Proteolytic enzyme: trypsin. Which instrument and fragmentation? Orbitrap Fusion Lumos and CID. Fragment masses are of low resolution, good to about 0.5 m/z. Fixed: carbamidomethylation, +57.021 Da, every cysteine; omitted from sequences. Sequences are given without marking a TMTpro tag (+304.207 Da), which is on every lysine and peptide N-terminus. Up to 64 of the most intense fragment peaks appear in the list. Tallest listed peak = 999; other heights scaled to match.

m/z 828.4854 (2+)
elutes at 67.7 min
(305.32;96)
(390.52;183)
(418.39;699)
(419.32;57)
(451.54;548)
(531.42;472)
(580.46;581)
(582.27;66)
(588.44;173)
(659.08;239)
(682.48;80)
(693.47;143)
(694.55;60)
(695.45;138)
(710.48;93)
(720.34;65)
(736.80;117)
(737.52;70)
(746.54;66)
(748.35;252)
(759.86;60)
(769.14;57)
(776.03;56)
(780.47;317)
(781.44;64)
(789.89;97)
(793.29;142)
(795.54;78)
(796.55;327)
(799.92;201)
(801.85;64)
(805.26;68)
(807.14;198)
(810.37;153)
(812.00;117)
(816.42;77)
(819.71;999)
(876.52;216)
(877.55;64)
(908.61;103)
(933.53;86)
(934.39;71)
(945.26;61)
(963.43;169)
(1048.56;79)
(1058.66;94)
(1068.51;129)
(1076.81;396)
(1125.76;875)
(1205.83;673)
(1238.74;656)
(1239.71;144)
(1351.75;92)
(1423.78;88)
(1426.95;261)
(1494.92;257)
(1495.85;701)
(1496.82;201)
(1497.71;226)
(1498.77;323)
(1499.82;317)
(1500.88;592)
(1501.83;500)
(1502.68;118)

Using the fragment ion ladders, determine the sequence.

The precursor at m/z 828.4854 with charge 2+ has a neutral mass of 1654.956 Da.

y series, read from the C-terminus, beginning at water plus a proton (19.018):
y1 451.54: +432.52 = K(+304.21)
y2 580.46: +128.92 = E
y3 693.47: +113.01 = L/I
y4 780.47: +87.00 = S
y5 908.61: +128.14 = Q
y6 1068.51: +159.90 = C(+57.02)
y7 1125.76: +57.25 = G
y8 1238.74: +112.98 = L/I
Delta mass, final y ion to intact peptide (MH+): 417.22 = L/I with the terminal +304.21

b-ion series, N-terminus onward, starting at 1.007 (a proton):
b1 418.39: +417.38 = L/I with the terminal +304.21
b2 531.42: +113.03 = L/I
b3 588.44: +57.02 = G
b4 748.35: +159.91 = C(+57.02)
b5 876.52: +128.17 = Q
b6 963.43: +86.91 = S
b7 1076.81: +113.38 = L/I
b8 1205.83: +129.02 = E
From: last b ion; to: whole peptide (MH+ - H2O); difference: 432.12 = K(+304.21)

Peptide match LLGCQSIEK; calc. mass 1654.957 Da. The steps do not tell L from I, so the letters chosen there are not shown by the ladders.

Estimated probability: 99%
What each peak is: a1 390.52; b1 418.39; b1 M+1 419.32; y1 451.54; b2 531.42; y2 580.46; b3 588.44; y3 693.47; y3 M+1 694.55; b4 748.35; y4 780.47; y4 M+1 781.44; parent-H2O^2 819.71; b5 876.52; b5 M+1 877.55; y5 908.61; b6 963.43; a7 1048.56; b7-H2O 1058.66; y6 1068.51; b7 1076.81; y7 1125.76; b8 1205.83; y8 1238.74; y8 M+1 1239.71